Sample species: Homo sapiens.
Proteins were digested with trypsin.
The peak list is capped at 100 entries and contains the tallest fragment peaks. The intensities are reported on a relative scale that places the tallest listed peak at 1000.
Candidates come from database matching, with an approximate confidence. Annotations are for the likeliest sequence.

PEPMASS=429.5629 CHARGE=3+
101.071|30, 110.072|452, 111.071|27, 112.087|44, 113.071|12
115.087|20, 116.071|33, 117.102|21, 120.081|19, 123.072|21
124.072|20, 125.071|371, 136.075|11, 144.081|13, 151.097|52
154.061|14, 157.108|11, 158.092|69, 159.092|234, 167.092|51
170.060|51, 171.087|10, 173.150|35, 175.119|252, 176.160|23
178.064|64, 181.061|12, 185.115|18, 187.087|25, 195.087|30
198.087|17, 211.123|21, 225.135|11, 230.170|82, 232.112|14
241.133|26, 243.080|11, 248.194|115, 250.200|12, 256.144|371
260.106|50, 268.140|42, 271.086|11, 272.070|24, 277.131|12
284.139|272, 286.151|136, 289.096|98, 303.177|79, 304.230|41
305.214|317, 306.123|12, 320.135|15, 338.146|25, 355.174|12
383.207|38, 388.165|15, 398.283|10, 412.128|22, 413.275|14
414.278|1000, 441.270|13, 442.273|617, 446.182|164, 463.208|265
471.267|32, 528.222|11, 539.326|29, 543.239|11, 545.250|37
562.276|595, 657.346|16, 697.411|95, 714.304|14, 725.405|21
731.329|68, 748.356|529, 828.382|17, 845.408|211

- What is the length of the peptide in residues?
  A total of 7 residues.

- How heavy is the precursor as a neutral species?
  It comes to 1285.667 Da, via (m/z − 1.00728) × 3.

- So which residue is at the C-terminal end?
  Residue: arginine (R).

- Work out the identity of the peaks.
  175.119 is y1, 303.177 is y2, 463.208 is y3, 562.276 is y4, 748.356 is y5, 845.408 is y6, 442.273 is b1, 539.326 is b2, 725.405 is b3, 157.108 is y1-H2O, 158.092 is y1-NH3, 286.151 is y2-NH3, 446.182 is y3-NH3, 545.250 is y4-NH3, 731.329 is y5-NH3, 828.382 is y6-NH3, 414.278 is a1, 697.411 is a3, 232.112 is VC(+57.02)-CO internal, 256.144 is PW-CO internal, 260.106 is VC(+57.02) internal, 284.139 is PW internal, 289.096 is C(+57.02)Q internal, 383.207 is PWV internal, 388.165 is VC(+57.02)Q internal, 543.239 is PWVC(+57.02) internal, 101.071 is imm. Q, 110.072 is imm. H, 112.087 is imm. R-NH3, 159.092 is imm. W, 305.214 is cleaved tag

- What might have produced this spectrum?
  (+304.21)-HPWVC(+57.02)QR
Conf.: 99%